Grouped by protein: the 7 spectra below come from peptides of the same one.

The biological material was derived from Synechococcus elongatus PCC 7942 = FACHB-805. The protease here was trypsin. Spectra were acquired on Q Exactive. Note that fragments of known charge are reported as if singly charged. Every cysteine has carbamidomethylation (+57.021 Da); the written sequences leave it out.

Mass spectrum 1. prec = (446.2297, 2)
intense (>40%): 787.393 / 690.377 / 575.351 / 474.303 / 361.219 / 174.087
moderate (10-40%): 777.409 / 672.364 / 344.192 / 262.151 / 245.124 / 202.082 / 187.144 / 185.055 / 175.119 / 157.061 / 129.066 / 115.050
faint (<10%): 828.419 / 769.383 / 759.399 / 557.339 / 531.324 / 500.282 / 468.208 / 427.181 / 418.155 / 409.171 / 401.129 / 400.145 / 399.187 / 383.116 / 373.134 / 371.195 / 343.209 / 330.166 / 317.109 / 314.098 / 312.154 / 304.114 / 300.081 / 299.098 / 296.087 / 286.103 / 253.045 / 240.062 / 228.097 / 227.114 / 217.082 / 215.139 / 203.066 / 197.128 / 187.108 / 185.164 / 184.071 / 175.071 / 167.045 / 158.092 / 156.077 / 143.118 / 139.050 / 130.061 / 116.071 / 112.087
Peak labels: 112.09 = R-NH3 immonium; 158.09 = y1-NH3; 174.09 = a2; 175.07 = SD-CO internal; 175.12 = y1; 184.07 = b2-H2O; 185.06 = b2-NH3; 187.11 = VS internal; 187.14 = TI-CO internal; 197.13 = TI-H2O internal; 202.08 = b2; 203.07 = SD internal; 215.14 = TI internal; 217.08 = DT internal; 245.12 = y2-NH3; 262.15 = y2; 286.10 = SDT-H2O internal; 299.10 = b3-H2O; 300.08 = b3-NH3; 304.11 = SDT internal; 312.15 = DTI-H2O internal; 317.11 = b3; 330.17 = DTI internal; 343.21 = y3-H2O; 344.19 = y3-NH3; 361.22 = y3; 400.15 = b4-H2O; 401.13 = b4-NH3; 418.16 = b4; 474.30 = y4; 557.34 = y5-H2O; 575.35 = y5; 672.36 = y6-H2O; 690.38 = y6; 759.40 = y7-H2O; 777.41 = y7
Candidate peptides:
* NSDTIVSR, firm, 99%

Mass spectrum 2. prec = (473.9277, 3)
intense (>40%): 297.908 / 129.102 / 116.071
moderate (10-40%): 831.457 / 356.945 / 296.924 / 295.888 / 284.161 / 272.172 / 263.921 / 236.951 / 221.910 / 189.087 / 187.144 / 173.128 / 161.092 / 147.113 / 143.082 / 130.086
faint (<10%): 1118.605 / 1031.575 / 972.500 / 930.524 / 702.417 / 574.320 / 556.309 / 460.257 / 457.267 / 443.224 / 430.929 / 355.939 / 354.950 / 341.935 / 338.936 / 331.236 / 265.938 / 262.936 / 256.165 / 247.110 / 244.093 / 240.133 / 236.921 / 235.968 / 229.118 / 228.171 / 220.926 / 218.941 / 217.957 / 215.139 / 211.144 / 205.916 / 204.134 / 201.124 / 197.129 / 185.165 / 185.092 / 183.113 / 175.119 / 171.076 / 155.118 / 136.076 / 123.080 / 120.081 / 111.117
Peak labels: 129.10 = y1-H2O; 130.09 = y1-NH3; 147.11 = y1; 161.09 = a2; 171.08 = b2-H2O; 189.09 = b2; 284.16 = b3-H2O; 331.24 = y3; 443.22 = KNEA internal; 556.31 = y5-H2O; 574.32 = y5; 702.42 = y6; 831.46 = y7; 930.52 = y8; 1031.58 = y9; 1118.61 = y10
Candidate peptides:
* STLSTVEKNEAIK, firm, 99%

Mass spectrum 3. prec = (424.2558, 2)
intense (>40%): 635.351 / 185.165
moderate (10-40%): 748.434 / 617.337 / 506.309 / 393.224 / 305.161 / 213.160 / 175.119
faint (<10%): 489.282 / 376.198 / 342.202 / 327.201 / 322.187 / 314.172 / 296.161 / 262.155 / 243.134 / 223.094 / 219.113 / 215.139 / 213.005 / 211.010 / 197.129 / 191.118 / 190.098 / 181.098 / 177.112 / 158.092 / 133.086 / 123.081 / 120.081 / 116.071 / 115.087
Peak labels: 120.08 = F immonium; 158.09 = y1-NH3; 175.12 = y1; 185.17 = a2; 191.12 = AF-CO internal; 213.16 = b2; 215.14 = IE-CO internal; 219.11 = AF internal; 243.13 = IE internal; 296.16 = ELA-H2O internal; 305.16 = y2-NH3; 314.17 = ELA internal; 322.19 = y2; 342.20 = b3; 376.20 = y3-NH3; 393.22 = y3; 489.28 = y4-NH3; 506.31 = y4; 617.34 = y5-H2O; 635.35 = y5; 748.43 = y6
Candidate peptides:
* VIELAFR, firm, 99%

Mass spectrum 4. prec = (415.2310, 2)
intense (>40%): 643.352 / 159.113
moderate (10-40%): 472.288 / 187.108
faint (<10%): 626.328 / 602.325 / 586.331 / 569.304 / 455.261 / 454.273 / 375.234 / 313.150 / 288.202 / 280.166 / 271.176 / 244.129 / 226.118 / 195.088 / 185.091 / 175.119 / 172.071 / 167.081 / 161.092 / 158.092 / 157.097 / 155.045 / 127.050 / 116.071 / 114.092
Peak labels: 157.10 = VG internal; 158.09 = y1-NH3; 159.11 = a2; 167.08 = PS-H2O internal; 172.07 = GN internal; 175.12 = y1; 185.09 = PS internal; 187.11 = b2; 226.12 = b3-H2O; 244.13 = b3; 271.18 = y2-NH3; 288.20 = y2; 375.23 = y3; 454.27 = y4-H2O; 455.26 = y4-NH3; 472.29 = y4; 569.30 = y5-NH3; 586.33 = y5; 626.33 = y6-NH3; 643.35 = y6
Candidate peptides:
* SVGNPSIR, firm, 99%

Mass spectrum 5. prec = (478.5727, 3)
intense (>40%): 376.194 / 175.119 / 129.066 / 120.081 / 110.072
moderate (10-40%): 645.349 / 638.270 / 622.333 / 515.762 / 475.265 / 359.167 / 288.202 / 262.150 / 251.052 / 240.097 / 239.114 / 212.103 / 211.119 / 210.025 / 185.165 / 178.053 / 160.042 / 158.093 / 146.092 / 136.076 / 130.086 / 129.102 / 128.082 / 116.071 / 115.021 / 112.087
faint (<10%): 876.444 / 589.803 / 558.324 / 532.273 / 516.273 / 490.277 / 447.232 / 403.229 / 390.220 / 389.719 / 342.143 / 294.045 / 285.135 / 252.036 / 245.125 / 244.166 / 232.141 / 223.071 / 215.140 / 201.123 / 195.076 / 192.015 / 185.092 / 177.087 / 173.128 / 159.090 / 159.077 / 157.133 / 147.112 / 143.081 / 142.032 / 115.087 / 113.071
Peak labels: 110.07 = H immonium; 112.09 = R-NH3 immonium; 120.08 = F immonium; 158.09 = y1-NH3; 175.12 = y1; 239.11 = b2-H2O; 240.10 = b2-NH3; 245.13 = y2-NH3; 262.15 = y2; 285.14 = FH internal; 359.17 = y3-NH3; 376.19 = y3; 389.72 = y6²⁺; 447.23 = y7²⁺; 475.27 = y4; 515.76 = y8²⁺; 622.33 = y5; 638.27 = b5-H2O
Candidate peptides:
* QQFHDRFVNSR, firm, 99%

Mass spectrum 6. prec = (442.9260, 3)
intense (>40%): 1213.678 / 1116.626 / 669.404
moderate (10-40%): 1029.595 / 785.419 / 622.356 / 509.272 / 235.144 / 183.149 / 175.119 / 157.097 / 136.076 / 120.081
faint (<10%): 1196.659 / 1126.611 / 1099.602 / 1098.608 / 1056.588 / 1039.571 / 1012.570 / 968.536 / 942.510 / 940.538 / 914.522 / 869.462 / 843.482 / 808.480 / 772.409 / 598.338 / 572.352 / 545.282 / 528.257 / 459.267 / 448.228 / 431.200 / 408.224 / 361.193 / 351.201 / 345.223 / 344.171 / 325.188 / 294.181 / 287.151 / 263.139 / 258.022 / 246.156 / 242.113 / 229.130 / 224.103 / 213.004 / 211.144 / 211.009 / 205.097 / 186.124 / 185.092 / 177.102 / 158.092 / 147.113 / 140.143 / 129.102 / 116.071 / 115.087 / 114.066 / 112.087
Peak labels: 112.09 = R-NH3 immonium; 120.08 = F immonium; 157.10 = PS-CO internal; 158.09 = y1-NH3; 175.12 = y1; 177.10 = GF-CO internal; 183.15 = a2; 185.09 = PS internal; 205.10 = GF internal; 211.14 = b2; 224.10 = PSG-H2O internal; 229.13 = y2-NH3; 242.11 = PSG internal; 246.16 = y2; 325.19 = PIN internal; 345.22 = y3; 448.23 = SGFR internal; 459.27 = y4; 545.28 = PSGFR internal; 572.35 = y5; 598.34 = y11-H2O²⁺; 669.40 = y6; 808.48 = y7-NH3; 1012.57 = y9-NH3; 1029.60 = y9; 1098.61 = y10-H2O; 1099.60 = y10-NH3; 1116.63 = y10; 1196.66 = y11-NH3; 1213.68 = y11
Candidate peptides:
* IPSGFRPINVAR, firm, 99%

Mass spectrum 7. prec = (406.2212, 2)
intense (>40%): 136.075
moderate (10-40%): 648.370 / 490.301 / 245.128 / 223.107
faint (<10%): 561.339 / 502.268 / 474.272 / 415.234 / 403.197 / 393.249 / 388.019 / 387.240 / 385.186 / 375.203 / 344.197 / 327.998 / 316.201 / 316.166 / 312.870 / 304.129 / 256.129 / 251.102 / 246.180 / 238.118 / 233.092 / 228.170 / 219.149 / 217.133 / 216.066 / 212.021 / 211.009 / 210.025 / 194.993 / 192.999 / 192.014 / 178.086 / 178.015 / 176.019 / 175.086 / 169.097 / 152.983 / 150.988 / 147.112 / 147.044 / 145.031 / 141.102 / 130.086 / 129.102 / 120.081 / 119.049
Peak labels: 120.08 = F immonium; 129.10 = y1-H2O; 130.09 = y1-NH3; 136.08 = Y immonium; 141.10 = AP-CO internal; 147.11 = y1; 169.10 = AP internal; 217.13 = PF-CO internal; 223.11 = a2; 228.17 = y2-H2O; 233.09 = b2-H2O; 238.12 = SAP-H2O internal; 245.13 = PF internal; 246.18 = y2; 251.10 = b2; 256.13 = SAP internal; 304.13 = b3-H2O; 316.17 = APF internal; 344.20 = PFV internal; 393.25 = y3; 403.20 = SAPF internal; 415.23 = APFV internal; 490.30 = y4; 561.34 = y5; 648.37 = y6
Candidate peptides:
* YSAPFVK, firm, 99%

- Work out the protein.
  Phycobiliprotein ApcE (apcE, P28035, Synechococcus sp.).

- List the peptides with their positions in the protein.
  NSDTIVSR (63-70), IPSGFRPINVAR (138-149), STLSTVEKNEAIK (277-289), QQFHDRFVNSR (337-347), VIELAFR (348-354), YSAPFVK (426-432), SVGNPSIR (532-539).

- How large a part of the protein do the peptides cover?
  66/705 residues (9%).